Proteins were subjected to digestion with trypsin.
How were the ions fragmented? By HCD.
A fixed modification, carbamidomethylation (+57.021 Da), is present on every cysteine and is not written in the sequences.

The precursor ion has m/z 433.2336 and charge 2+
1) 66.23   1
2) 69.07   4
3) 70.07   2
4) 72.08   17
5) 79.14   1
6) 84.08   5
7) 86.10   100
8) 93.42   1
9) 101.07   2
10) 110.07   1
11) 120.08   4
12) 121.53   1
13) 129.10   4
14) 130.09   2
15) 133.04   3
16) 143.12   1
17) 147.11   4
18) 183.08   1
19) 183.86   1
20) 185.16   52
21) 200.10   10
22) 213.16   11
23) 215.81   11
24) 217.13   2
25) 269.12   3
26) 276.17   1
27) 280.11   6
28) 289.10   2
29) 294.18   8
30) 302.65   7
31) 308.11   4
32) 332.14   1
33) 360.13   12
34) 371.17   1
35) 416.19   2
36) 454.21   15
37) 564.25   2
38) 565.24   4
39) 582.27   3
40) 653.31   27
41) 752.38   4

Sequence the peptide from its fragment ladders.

For precursor m/z 433.2336 and charge 2+: neutral mass 864.453 Da.

Take water plus a proton (19.018) as the start and read the y series from the C-terminus:
y1 147.11: +128.09 = K
y2 294.18: +147.07 = F
y3 454.21: +160.03 = C(+57.02)
y4 582.27: +128.06 = Q
y5 653.31: +71.04 = A
y6 752.38: +99.07 = V
Last y -> MH+ (whole peptide): 113.08 = L/I

We match the spectrum to IVAQCFK, calculated mass 864.453 Da. The steps do not tell L from I, so the letters chosen there are not shown by the ladders.

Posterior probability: 0.99
Ions assigned: 86.10 -> imm(L/I), 185.16 -> a2+, 653.31 -> y5+, 72.08 -> imm(V), 454.21 -> y3+, 360.13 -> internal AQC, 213.16 -> b2+, 200.10 -> internal AQ, 294.18 -> y2+, 280.11 -> internal CF-CO, 84.08 -> imm(K-NH3), 129.10 -> y1-H2O+, 752.38 -> y6+, 147.11 -> y1+, 120.08 -> imm(F), 308.11 -> internal CF, 565.24 -> y4-NH3+, 133.04 -> imm(C(cam)), 582.27 -> y4+, 289.10 -> internal QC, 101.07 -> imm(Q), 130.09 -> y1-NH3+, 276.17 -> y2-H2O+